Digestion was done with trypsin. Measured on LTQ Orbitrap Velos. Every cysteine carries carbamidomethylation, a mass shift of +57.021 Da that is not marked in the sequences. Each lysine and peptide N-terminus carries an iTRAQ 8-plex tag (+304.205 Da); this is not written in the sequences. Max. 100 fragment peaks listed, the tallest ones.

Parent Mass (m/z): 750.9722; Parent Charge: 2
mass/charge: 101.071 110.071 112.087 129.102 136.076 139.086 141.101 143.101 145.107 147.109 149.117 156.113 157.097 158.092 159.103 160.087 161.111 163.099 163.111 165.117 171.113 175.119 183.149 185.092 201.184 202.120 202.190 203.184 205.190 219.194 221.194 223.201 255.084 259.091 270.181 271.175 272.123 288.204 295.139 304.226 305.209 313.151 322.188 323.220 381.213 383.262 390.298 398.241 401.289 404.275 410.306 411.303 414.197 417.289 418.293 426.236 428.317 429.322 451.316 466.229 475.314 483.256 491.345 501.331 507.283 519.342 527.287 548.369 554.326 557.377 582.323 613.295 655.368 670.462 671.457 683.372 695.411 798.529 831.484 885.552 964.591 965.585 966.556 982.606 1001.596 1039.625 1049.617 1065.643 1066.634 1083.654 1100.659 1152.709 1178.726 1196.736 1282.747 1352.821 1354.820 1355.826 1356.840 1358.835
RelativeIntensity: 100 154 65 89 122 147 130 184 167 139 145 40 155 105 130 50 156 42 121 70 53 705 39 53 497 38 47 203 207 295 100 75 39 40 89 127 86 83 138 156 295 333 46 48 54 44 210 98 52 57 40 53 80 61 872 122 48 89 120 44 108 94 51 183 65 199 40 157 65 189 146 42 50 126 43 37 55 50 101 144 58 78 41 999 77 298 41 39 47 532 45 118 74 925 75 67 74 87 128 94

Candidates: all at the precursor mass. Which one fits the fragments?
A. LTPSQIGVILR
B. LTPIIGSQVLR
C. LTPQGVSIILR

A fits best. Matched fragment ions of the b and y series: 14 for A, 7 for B and 9 for C.

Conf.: almost certain, 99%
Identified fragments:
175.119,y1
288.204,y2
401.289,y3
557.377,y5
670.462,y6
798.529,y7
885.552,y8
982.606,y9
1083.654,y10
418.293,b1
519.342,b2
831.484,b5
1001.596,b7
1100.659,b8
158.092,y1-NH3
271.175,y2-NH3
964.591,y9-H2O
965.585,y9-NH3
1065.643,y10-H2O
1066.634,y10-NH3
501.331,b2-H2O
1196.736,b9-NH3
390.298,a1
491.345,a2
129.102,int. GV-CO
157.097,int. GV
171.113,int. IG
185.092,int. PS
270.181,int. IGV
295.139,int. PSQ-H2O
313.151,int. PSQ
398.241,int. QIGV
414.197,int. TPSQ
426.236,int. PSQI
483.256,int. PSQIG
582.323,int. PSQIGV
101.071,immonium Q
112.087,immonium R-NH3